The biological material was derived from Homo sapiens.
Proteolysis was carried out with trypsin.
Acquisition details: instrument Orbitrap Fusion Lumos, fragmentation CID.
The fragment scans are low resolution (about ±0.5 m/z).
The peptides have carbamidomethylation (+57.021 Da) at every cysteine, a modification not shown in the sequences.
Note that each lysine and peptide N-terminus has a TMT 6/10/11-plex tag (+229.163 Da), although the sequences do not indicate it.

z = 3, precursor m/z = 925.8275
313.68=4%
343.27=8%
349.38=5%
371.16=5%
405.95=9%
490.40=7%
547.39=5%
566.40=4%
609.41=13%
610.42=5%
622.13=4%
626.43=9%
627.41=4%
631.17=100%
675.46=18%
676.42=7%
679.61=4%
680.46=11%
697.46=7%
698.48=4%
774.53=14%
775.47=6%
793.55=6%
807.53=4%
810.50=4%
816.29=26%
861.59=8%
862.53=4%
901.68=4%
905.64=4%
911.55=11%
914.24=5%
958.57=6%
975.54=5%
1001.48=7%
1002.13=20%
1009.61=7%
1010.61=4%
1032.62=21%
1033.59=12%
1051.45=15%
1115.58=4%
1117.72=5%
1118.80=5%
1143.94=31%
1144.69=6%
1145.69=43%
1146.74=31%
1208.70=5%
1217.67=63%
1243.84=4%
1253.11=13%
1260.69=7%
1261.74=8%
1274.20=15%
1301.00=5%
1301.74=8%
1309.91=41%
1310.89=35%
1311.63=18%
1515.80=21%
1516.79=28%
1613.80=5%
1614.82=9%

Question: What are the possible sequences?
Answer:
1. LFGQVSGGGLPTGDYASEIAPTRPR, 99%

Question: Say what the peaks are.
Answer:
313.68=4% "y5++"
343.27=8% "b1"
349.38=5% "y6++"
371.16=5% "?"
405.95=9% "y7++"
490.40=7% "b2"
547.39=5% "b3"
566.40=4% "?"
609.41=13% "y5-NH3"
610.42=5% "y5-NH3 isotope"
622.13=4% "?"
626.43=9% "y5"
627.41=4% "y5 isotope"
631.17=100% "y11++"
675.46=18% "b4"
676.42=7% "b4 isotope"
679.61=4% "?"
680.46=11% "y6-NH3"
697.46=7% "y6"
698.48=4% "y6 isotope"
774.53=14% "b5"
775.47=6% "b5 isotope"
793.55=6% "y7-NH3"
807.53=4% "?"
810.50=4% "y7"
816.29=26% "y15++"
861.59=8% "b6"
862.53=4% "b6 isotope"
901.68=4% "?"
905.64=4% "?"
911.55=11% "?"
914.24=5% "?"
958.57=6% "?"
975.54=5% "b8"
1001.48=7% "y20++"
1002.13=20% "?"
1009.61=7% "y9-NH3"
1010.61=4% "y9-NH3 isotope"
1032.62=21% "b9"
1033.59=12% "b9 isotope"
1051.45=15% "y21++"
1115.58=4% "?"
1117.72=5% "a10"
1118.80=5% "?"
1143.94=31% "y23++"
1144.69=6% "?"
1145.69=43% "b10"
1146.74=31% "b10 isotope"
1208.70=5% "?"
1217.67=63% "?"
1243.84=4% "?"
1253.11=13% "b23++"
1260.69=7% "y11"
1261.74=8% "?"
1274.20=15% "?"
1301.00=5% "?"
1301.74=8% "?"
1309.91=41% "?"
1310.89=35% "?"
1311.63=18% "?"
1515.80=21% "b14"
1516.79=28% "y14-NH3"
1613.80=5% "y15-NH3"
1614.82=9% "?"

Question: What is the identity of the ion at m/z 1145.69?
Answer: m/z 1145.69 represents b10, namely the first 10 residues (LFGQVSGGGL), charge 1+.

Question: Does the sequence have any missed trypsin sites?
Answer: Zero missed sites.

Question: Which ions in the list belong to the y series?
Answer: y5, y6, y7, y11, y15, y20, y21 and y23.